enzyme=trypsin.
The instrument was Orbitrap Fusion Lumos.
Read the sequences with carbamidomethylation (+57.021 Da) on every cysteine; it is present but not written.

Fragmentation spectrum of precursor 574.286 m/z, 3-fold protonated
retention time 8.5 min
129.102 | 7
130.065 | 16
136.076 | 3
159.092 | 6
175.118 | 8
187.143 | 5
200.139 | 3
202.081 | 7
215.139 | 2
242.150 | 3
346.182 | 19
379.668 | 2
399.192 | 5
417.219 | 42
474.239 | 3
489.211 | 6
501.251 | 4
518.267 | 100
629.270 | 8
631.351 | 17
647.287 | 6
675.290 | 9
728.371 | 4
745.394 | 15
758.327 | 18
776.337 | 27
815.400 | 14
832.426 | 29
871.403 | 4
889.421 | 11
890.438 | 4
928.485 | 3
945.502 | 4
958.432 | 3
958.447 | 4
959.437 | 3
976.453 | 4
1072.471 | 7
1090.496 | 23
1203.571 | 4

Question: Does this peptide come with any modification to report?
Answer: None.

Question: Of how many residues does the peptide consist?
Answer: 15 amino acid residues.

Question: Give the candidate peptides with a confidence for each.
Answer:
- KEACWTISNITAGNR (99%)

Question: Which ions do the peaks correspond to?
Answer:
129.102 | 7 [none]
130.065 | 16 [none]
136.076 | 3 [none]
159.092 | 6 [Imm-W]
175.118 | 8 [y1]
187.143 | 5 [internal TI-CO]
200.139 | 3 [none]
202.081 | 7 [internal SN]
215.139 | 2 [internal TI]
242.150 | 3 [none]
346.182 | 19 [y3]
379.668 | 2 [b6-H2O^2]
399.192 | 5 [none]
417.219 | 42 [y4]
474.239 | 3 [none]
489.211 | 6 [b4]
501.251 | 4 [none]
518.267 | 100 [y5]
629.270 | 8 [none]
631.351 | 17 [y6]
647.287 | 6 [none]
675.290 | 9 [b5]
728.371 | 4 [y7-NH3]
745.394 | 15 [y7]
758.327 | 18 [b6-H2O]
776.337 | 27 [b6]
815.400 | 14 [y8-NH3]
832.426 | 29 [y8]
871.403 | 4 [b7-H2O]
889.421 | 11 [b7]
890.438 | 4 [none]
928.485 | 3 [y9-NH3]
945.502 | 4 [y9]
958.432 | 3 [none]
958.447 | 4 [b8-H2O]
959.437 | 3 [none]
976.453 | 4 [b8]
1072.471 | 7 [none]
1090.496 | 23 [b9]
1203.571 | 4 [b10]

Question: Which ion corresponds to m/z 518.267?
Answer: You are looking at y5 at m/z 518.267, which corresponds to the last 5 residues (TAGNR), charge 1+.

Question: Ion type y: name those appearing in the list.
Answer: y1, y3, y4, y5, y6, y7, y8 and y9.

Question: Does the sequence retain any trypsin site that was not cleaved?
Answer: It contains 1, located after K1.

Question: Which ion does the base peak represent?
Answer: At m/z 518.267 the ion is y5, which denotes the last 5 residues (TAGNR), charge 1+.